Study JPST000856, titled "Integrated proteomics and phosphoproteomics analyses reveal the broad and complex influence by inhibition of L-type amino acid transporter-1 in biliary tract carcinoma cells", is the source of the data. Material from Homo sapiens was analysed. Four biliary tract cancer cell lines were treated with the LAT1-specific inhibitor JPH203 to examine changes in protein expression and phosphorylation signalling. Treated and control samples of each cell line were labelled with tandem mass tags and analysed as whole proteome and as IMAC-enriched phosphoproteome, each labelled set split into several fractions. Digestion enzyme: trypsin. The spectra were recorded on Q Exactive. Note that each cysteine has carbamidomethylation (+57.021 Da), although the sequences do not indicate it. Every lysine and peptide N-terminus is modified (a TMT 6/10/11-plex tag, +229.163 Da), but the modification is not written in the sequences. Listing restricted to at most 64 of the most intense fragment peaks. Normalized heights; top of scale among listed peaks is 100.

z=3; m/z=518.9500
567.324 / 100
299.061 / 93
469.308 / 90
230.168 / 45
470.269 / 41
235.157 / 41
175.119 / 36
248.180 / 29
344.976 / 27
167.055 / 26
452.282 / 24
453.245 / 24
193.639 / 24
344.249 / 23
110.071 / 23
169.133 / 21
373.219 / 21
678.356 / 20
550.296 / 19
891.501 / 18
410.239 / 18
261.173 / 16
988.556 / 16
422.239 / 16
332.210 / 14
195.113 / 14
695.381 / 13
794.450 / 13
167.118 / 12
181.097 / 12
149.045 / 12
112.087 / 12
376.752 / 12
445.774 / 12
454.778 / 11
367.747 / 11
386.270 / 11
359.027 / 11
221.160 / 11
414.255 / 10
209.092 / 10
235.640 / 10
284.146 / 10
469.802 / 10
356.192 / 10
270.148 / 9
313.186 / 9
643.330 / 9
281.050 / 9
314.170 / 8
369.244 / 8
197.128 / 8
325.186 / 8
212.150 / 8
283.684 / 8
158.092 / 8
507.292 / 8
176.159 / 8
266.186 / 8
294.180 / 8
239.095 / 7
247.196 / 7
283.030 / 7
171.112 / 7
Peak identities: 112.087 Imm-R-NH3, 158.092 y1-NH3, 167.118 PP-CO internal, 169.133 PV-CO internal, 175.119 y1, 193.639 b1 2+, 195.113 PP internal, 197.128 PV internal, 230.168 cleaved tag, 235.157 b2-H3PO4 2+, 235.640 y4 2+, 283.684 b3-H3PO4 2+, 284.146 b2 2+, 294.180 PPV internal, 325.186 PVQ internal, 332.210 b4-H3PO4 2+, 356.192 y3-NH3, 373.219 y3, 386.270 b1, 422.239 PPVQ internal, 445.774 b6-H3PO4 2+, 453.245 y4-NH3, 469.308 b2-H3PO4, 470.269 y4, 550.296 y5-NH3, 567.324 y5, 678.356 y6-NH3, 695.381 y6, 794.450 y7, 891.501 y8, 988.556 y9
Peptide matches:
- RT[Phospho]PPVQPPPTR (99%)
Explained intensity: 58%
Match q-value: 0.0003
Protein's organism: Homo sapiens
Order not fixed by the main ion series: P9-T10